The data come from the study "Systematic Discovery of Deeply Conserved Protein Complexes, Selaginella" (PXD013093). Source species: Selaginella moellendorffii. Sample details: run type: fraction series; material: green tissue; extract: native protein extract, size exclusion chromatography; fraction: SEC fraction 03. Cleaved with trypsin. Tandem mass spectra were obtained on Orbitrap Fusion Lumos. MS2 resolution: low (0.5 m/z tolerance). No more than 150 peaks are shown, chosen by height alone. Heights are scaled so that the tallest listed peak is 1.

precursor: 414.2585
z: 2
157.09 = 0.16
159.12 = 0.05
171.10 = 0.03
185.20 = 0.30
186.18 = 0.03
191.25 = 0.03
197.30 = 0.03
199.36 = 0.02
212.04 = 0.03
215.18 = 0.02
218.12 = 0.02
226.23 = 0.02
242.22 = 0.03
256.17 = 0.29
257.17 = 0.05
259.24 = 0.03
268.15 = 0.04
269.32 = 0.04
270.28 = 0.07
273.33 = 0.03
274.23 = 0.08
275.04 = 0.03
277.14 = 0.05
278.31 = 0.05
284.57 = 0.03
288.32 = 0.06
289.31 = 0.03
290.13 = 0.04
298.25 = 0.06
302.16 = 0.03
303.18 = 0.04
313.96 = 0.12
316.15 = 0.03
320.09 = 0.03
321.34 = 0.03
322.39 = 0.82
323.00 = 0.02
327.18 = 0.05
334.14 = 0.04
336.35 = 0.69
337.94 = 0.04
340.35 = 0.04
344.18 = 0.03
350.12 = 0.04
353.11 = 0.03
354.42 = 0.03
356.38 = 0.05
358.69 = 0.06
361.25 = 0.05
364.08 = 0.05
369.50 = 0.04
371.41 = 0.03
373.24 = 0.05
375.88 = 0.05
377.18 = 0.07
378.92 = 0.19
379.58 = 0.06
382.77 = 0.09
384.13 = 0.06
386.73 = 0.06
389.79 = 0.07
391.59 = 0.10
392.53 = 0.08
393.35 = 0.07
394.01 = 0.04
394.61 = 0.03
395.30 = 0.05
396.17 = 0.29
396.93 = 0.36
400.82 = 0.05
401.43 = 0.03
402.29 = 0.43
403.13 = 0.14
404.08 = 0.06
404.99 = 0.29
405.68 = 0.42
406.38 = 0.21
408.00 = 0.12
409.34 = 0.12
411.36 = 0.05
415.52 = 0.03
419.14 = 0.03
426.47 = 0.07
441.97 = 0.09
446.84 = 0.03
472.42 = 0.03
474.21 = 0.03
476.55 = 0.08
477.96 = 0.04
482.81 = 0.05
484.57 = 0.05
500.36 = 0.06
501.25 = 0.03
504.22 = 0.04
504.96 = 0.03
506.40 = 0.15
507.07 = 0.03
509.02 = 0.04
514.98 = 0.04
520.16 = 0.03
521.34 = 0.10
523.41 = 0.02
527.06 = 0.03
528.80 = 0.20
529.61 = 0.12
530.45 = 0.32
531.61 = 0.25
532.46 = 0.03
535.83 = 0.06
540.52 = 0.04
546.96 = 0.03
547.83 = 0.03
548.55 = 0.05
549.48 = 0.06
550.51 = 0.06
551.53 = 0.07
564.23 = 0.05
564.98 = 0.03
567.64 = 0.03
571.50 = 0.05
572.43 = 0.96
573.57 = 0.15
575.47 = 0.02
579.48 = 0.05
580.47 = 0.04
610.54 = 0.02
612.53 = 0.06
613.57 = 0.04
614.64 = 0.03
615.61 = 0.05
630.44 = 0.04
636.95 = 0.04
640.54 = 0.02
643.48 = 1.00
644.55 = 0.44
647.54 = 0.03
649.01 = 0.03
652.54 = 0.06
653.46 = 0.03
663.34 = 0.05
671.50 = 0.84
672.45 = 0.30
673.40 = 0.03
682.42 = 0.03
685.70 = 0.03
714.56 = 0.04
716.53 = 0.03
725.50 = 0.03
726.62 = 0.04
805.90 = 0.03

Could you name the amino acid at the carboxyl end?
R (arginine).

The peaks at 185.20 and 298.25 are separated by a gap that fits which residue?
With a residue mass of 113.08, leucine or isoleucine (L/I) matches the gap of 113.05.

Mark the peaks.
157.09: a2 or y1-H2O | 185.20: b2 | 288.32: y2 | 298.25: b3 | 322.39: y5++ | 378.92: y6++ | 402.29: y3 | 403.13: y3 isotope | 405.68: p-H2O++ | 409.34: b4-NH3 | 530.45: y4 | 643.48: y5 | 644.55: y5 isotope

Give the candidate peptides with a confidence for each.
ALLQNLR
Estimated confidence: 90%

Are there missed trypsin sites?
No.

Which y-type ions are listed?
y2, y3, y4, y5 and y6.

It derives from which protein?
Aldehyde dehydrogenase (SELMODRAFT_168397, D8R4U1), residues 473 to 479.

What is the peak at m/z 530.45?
The peak at m/z 530.45 comes from y4, that is, the last 4 residues (QNLR), charge 1+.